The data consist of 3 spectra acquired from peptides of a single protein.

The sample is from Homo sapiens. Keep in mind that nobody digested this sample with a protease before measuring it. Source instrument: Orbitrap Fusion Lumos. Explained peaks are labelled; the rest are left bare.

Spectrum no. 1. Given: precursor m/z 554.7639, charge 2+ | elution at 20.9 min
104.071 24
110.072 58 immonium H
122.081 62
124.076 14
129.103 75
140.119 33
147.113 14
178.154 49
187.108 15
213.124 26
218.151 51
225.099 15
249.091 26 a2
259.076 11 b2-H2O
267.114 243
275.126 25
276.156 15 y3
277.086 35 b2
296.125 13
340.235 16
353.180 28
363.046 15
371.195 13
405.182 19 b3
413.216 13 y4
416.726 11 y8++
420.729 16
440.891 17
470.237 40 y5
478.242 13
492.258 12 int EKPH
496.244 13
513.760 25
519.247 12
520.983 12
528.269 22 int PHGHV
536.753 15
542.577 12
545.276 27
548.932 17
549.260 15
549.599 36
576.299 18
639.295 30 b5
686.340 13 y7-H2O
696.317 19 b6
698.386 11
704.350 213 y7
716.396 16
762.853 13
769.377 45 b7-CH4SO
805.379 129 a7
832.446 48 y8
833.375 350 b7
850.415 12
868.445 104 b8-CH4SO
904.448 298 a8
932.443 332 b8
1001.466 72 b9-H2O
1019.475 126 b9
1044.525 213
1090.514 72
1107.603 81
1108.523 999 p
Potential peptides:
1. M[Oxidation]EKPHGHVSA - very high, 99%

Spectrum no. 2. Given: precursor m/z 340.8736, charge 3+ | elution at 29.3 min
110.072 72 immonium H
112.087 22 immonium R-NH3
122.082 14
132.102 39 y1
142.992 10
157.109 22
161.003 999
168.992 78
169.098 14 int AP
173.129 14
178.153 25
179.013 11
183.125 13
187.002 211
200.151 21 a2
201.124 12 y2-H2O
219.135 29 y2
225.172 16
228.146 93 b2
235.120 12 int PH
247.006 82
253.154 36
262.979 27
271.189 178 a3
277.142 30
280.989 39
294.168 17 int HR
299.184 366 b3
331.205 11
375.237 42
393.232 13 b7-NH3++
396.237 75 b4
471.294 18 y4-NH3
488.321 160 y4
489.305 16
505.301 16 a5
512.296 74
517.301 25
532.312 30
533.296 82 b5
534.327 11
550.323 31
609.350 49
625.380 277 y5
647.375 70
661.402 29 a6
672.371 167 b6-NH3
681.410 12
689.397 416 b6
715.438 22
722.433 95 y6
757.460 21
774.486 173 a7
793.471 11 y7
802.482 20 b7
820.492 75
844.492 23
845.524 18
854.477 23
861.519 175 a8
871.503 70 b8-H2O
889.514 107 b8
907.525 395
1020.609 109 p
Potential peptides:
1. RAAPHRISL - very high, 99%

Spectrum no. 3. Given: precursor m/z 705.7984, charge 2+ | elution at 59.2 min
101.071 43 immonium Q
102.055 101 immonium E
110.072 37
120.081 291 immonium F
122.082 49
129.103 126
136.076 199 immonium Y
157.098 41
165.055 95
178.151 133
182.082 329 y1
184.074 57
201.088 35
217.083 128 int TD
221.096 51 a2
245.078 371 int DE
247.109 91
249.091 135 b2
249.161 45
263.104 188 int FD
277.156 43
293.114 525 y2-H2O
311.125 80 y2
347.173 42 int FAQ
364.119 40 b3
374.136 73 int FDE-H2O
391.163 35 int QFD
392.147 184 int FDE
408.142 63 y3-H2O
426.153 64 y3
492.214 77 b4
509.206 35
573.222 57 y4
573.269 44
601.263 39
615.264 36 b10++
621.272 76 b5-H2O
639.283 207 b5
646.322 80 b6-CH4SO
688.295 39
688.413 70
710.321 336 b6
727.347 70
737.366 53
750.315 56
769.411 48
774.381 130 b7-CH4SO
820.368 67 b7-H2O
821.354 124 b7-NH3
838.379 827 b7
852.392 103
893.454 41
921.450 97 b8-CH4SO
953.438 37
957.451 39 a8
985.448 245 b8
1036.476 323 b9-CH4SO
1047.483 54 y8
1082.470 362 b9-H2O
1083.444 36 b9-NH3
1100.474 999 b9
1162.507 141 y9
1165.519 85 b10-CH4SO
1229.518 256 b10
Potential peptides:
1. M[Oxidation]TDKFAQFDEY - very high, 99%

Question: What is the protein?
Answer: Telomerase protein component 1 (TEP1, Q99973).